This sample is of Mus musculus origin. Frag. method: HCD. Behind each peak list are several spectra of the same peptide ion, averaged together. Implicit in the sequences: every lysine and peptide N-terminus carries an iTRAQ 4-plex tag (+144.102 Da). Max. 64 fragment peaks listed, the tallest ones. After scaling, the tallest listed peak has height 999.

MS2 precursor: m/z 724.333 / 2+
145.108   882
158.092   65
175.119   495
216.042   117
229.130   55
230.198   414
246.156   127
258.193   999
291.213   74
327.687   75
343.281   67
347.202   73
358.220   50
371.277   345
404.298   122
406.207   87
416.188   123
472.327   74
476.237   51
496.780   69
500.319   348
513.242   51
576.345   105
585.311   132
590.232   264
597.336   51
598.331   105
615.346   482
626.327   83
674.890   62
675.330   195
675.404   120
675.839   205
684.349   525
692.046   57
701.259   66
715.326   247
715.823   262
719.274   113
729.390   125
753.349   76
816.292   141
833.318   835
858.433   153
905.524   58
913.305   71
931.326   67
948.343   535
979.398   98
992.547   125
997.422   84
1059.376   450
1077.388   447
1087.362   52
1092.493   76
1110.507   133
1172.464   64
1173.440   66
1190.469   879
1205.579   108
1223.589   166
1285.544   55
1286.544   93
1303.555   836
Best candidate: IIEDNEY[+79.9663]TAR, 50%; LIEDNEY[+79.9663]TAR, 50%
The I/L forms fit the peaks equally well.
Ions assigned under the best match: 145.11 (tag ion), 158.09 (y1-NH3), 175.12 (y1), 216.04 (immonium Y(ph)), 229.13 (y2-NH3), 230.20 (a1), 246.16 (y2), 258.19 (b1), 343.28 (a2), 347.20 (y3), 371.28 (b2), 472.33 (a3), 500.32 (b3), 590.23 (y4), 597.34 (b4-H2O), 615.35 (b4), 701.26 (y5-H2O), 715.33 (precursor-H2O^2), 715.82 (precursor-NH3^2), 719.27 (y5), 729.39 (b5), 816.29 (y6-NH3), 833.32 (y6), 858.43 (b6), 931.33 (y7-NH3), 948.34 (y7), 1059.38 (y8-H2O), 1077.39 (y8), 1172.46 (y9-H2O), 1173.44 (y9-NH3), 1190.47 (y9)